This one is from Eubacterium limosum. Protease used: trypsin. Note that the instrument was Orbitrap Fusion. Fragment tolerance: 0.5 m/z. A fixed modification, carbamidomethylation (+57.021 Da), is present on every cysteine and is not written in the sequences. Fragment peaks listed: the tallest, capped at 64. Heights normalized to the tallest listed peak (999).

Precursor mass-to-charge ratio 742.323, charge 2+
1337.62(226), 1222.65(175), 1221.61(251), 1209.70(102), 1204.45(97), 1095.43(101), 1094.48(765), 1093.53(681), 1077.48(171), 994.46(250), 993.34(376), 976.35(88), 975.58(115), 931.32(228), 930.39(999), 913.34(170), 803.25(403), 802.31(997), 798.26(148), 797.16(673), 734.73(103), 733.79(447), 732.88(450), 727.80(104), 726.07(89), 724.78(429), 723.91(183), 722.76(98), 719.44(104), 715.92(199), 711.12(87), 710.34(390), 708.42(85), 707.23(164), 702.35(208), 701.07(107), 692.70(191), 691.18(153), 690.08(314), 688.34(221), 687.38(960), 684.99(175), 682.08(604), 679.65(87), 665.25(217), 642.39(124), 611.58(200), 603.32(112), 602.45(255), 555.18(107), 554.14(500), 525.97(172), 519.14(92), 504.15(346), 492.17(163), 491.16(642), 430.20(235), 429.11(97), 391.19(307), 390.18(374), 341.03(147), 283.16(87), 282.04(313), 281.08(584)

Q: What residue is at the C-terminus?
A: Lysine, i.e. K.

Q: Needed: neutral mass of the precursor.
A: The value is 1482.631 Da, the product of (m/z − 1.00728) and 2.

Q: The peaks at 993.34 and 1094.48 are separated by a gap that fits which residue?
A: Gap: 101.14 | Match: threonine (T) | Residue mass: 101.05

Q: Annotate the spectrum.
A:
390.18 y3
491.16 y4
687.38 y6
802.31 y7
930.39 y8
1093.53 y9
1221.61 y10
611.58 y10²⁺
684.99 y11²⁺
554.14 b4
682.08 b5
797.16 b6
993.34 b8
1094.48 b9
1337.62 b11
913.34 y8-NH3
1204.45 y10-NH3
665.25 b5-NH3
1077.48 b9-NH3
732.88 precursor-H2O²⁺
492.17 y4 iso1
555.18 b4 iso1
688.34 y6 iso1
798.26 b6 iso1
803.25 y7 iso1
931.32 y8 iso1
994.46 b8 iso1
1095.43 b9 iso1
1222.65 y10 iso1

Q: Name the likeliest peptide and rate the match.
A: DM(ox)QYQDPVTNEK [0.99]